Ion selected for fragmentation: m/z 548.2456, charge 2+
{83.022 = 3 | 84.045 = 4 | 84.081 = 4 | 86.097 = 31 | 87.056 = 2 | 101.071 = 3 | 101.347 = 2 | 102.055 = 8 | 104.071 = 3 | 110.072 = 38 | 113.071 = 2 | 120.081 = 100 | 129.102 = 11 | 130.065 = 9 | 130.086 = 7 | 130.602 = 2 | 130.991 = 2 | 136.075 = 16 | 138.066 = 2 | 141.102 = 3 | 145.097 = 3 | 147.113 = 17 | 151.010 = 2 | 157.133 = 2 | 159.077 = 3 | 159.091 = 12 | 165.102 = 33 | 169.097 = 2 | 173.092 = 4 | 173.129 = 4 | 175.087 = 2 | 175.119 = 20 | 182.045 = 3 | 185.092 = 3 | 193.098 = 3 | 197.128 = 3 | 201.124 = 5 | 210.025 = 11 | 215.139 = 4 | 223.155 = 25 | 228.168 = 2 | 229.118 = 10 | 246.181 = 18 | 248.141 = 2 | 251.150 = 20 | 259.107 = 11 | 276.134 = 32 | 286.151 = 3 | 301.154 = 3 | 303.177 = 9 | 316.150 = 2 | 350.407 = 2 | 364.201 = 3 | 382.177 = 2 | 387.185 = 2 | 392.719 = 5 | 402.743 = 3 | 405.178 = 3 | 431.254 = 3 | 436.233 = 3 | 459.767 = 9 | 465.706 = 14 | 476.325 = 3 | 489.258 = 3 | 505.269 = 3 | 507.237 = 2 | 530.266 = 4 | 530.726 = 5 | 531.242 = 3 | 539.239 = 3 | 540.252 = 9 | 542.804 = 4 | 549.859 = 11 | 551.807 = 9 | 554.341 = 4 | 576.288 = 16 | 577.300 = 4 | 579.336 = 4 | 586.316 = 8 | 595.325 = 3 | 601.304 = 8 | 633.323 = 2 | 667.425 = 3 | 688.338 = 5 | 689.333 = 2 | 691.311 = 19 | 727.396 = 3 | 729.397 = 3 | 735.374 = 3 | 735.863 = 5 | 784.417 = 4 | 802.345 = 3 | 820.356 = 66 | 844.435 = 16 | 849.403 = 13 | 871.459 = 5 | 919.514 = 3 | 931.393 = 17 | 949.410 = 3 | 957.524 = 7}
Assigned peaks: 175.119: y1 +R, 303.177: y2 +Q, 489.258: y3 +W, 576.288: y4 +S, 691.311: y5 +D, 820.356: y6 +E, 276.134: b2 +FQ, 405.178: b3 +E, 286.151: y2-NH3, 802.345: y6-H2O, 931.393: y7-NH3, 465.706: y7-H2O++, 259.107: b2-NH3, 248.141: a2, 539.239: parent-H2O++, 84.045: E-H2O immonium, 101.071: Q immonium, 102.055: E immonium, 120.081: F immonium, 159.091: W immonium
Putative IDs:
* FQEDSWQR: almost certain
PTMs: none; Chemical formula: C48H66N14O16; Calculated mass: 1094.4781 Da; Error: -1.3 ppm; Explained intensity: 40%; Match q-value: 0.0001; From protein: Oxygen-dependent coproporphyrinogen-III oxidase (hemF, P72848); Position in protein: 48-55; Neutral mass: 1094.477 Da; Stretches of unproven order: F1-Q2

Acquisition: The sample was prepared from Synechocystis sp. PCC 6803 substr. GT-S. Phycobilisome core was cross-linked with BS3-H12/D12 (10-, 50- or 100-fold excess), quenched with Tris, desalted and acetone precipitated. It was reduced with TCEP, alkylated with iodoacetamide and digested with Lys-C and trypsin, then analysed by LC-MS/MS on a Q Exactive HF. Experimental condition: treatment: BS3 chemical cross-linking. The protein sample was treated with trypsin for digestion. The instrument was Q Exactive HF.